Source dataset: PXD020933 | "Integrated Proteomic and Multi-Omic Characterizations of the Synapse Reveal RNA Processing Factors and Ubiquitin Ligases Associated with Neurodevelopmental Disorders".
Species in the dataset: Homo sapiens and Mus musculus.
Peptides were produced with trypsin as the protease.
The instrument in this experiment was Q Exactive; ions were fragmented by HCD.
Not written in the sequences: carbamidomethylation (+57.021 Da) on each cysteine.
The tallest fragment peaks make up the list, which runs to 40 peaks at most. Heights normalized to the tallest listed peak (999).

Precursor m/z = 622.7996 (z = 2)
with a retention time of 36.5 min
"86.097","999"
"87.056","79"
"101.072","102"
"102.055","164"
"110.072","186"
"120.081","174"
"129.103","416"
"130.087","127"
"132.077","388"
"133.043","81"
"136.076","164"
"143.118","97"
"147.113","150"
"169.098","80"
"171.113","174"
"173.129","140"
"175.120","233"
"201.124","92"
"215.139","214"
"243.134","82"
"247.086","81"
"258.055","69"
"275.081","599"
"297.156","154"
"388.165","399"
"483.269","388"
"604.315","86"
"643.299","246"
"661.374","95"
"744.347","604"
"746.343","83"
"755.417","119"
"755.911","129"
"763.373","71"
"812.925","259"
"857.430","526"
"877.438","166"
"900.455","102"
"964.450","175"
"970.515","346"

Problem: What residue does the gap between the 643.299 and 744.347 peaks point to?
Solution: That is a gap of 101.048, so it matches threonine (T) (residue mass 101.048).

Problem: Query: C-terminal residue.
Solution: Arginine [R].

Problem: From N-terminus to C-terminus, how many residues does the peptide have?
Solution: Number of residues: 11.

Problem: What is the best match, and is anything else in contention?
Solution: NCLLTCPGPGR 99%

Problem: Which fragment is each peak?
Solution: 175.12 is y1+, 483.27 is y5+, 643.30 is y6+, 744.35 is y7+, 857.43 is y8+, 970.52 is y9+, 275.08 is b2+, 388.17 is b3+, 258.06 is b2-NH3+, 87.06 is a1+, 247.09 is a2+, 215.14 is internal LT, 86.10 is Imm-L/I, 133.04 is Imm-C(cam)

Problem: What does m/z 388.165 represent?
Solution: The peak at m/z 388.165 is assigned to b3+, which represents the first 3 residues (NCL), charge 1+.

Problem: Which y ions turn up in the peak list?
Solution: y1, y5, y6, y7, y8 and y9.